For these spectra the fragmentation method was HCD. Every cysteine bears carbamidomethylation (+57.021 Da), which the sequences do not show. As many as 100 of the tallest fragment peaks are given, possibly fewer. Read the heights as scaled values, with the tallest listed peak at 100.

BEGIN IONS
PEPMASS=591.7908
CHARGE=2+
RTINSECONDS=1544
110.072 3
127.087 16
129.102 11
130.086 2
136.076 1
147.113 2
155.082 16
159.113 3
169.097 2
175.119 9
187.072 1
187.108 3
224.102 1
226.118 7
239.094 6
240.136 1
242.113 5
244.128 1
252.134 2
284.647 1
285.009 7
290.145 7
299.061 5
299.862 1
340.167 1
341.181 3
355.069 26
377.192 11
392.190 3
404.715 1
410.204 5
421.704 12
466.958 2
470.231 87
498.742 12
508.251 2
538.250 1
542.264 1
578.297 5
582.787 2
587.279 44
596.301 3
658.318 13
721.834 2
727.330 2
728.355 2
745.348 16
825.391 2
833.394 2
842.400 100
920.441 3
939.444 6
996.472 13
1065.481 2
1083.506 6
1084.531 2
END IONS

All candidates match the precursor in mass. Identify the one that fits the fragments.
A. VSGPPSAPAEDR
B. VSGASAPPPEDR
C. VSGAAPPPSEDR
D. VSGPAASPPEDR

The answer is A.

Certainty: 99%
Identified fragments: internal-GP-CO = 127.087 | internal-GP = 155.082 | a2 = 159.113 | b2-H2O = 169.097 | y1 = 175.119 | b2 = 187.108 | internal-SGP-H2O = 224.102 | b3-H2O = 226.118 | internal-APA = 240.136 | internal-SGP = 242.113 | b3 = 244.128 | internal-GPP = 252.134 | y2 = 290.145 | b4 = 341.181 | y8^2 = 421.704 | y9^2 = 470.231 | y10^2 = 498.742 | y11^2 = 542.264 | b7-H2O = 578.297 | precursor-H2O^2 = 582.787 | y5 = 587.279 | b7 = 596.301 | y6 = 658.318 | y7-H2O = 727.330 | y7 = 745.348 | y8 = 842.400 | y9 = 939.444 | y10 = 996.472 | y11-H2O = 1065.481 | y11 = 1083.506